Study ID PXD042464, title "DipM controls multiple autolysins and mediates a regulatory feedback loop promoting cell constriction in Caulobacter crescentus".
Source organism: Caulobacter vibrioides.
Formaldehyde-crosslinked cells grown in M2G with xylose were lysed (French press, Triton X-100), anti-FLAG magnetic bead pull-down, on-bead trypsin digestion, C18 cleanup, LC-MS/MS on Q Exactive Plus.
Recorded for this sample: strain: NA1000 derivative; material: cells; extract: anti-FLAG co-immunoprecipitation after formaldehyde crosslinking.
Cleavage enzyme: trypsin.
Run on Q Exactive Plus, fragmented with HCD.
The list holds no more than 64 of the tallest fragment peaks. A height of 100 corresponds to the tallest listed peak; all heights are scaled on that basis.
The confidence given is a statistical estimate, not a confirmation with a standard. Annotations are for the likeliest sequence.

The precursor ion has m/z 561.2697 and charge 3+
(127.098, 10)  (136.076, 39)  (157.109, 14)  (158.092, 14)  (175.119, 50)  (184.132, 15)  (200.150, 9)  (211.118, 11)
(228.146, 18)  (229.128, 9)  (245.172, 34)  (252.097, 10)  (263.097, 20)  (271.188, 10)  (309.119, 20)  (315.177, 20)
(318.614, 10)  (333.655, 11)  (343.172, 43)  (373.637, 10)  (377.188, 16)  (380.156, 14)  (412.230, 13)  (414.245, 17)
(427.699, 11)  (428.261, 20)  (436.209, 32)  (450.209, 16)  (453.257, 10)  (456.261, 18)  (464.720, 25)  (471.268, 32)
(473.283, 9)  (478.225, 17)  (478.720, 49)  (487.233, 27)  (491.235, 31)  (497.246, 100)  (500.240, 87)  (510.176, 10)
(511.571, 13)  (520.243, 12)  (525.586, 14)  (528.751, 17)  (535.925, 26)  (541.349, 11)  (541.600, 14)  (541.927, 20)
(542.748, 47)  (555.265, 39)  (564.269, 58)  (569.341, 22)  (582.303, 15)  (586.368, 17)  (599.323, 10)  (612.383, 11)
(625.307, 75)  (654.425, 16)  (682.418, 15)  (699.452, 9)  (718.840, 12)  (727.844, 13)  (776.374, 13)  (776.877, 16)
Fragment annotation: no assignments
Suggested sequence: none found